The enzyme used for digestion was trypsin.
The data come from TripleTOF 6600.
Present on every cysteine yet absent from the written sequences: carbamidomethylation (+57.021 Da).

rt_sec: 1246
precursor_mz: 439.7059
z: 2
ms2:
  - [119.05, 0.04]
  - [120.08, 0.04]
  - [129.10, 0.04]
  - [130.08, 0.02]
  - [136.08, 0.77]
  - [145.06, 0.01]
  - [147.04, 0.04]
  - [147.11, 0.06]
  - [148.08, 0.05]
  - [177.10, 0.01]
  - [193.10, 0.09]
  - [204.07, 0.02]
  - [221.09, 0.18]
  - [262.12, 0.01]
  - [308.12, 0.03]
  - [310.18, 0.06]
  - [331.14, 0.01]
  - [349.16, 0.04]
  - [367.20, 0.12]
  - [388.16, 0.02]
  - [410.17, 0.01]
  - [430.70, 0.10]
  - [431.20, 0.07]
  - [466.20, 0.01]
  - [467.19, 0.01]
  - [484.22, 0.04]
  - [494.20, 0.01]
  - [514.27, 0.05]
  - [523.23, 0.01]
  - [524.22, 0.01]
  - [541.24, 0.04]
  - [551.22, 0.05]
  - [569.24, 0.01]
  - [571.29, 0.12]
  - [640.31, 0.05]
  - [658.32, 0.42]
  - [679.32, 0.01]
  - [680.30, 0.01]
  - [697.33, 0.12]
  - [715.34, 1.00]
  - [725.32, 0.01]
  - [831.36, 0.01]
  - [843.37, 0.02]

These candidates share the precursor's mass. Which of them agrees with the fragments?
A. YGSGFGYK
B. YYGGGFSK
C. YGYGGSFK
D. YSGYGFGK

Answer: A, YGSGFGYK.

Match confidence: very strong
Assignments: immonium F = 120.08, y1-NH3+ = 130.08, immonium Y = 136.08, y1+ = 147.11, a2+ = 193.10, b2+ = 221.09, int GFG = 262.12, b3+ = 308.12, y2+ = 310.18, y3+ = 367.20, parent-H2O++ = 430.70, parent-NH3++ = 431.20, b5-H2O+ = 494.20, y4+ = 514.27, a6+ = 541.24, b6-H2O+ = 551.22, b6+ = 569.24, y5+ = 571.29, y6-H2O+ = 640.31, y6+ = 658.32, y7-H2O+ = 697.33, y7+ = 715.34